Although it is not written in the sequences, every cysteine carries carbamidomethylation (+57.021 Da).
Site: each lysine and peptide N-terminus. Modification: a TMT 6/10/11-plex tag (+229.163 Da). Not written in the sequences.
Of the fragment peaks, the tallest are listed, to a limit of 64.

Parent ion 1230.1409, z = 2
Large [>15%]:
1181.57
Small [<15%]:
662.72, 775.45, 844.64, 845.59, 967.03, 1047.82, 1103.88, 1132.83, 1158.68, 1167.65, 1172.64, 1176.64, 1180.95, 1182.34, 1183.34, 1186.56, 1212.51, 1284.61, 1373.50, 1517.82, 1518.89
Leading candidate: TVTMIS[Phospho]PEDEQKGEK
Reliability: 90%
Modified residues: phosphorylation on S6 | Molecular formula: C94[13C]12H179N21[15N]3O37PS | Calculated monoisotopic mass: 2458.2635 Da | Mass error: +1.5 ppm | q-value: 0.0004 | Order taken from the database: T1-S6, P7-K15
Identified fragments: 844.64 b6-98, 845.59 b6-98 iso1, 1181.57 precursor-98(2+), 1517.82 y9

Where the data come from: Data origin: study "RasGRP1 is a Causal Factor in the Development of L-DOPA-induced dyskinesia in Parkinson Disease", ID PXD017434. The specimen is from Mus musculus. Conditions of this sample: material: striatum; treatment: L-DOPA; extract: phosphopeptide enrichment (Fe-NTA). Peptides were produced with trypsin as the protease. The instrument was Orbitrap Fusion, and the fragmentation method was CID. Expect fragment mass errors of up to 0.5 m/z.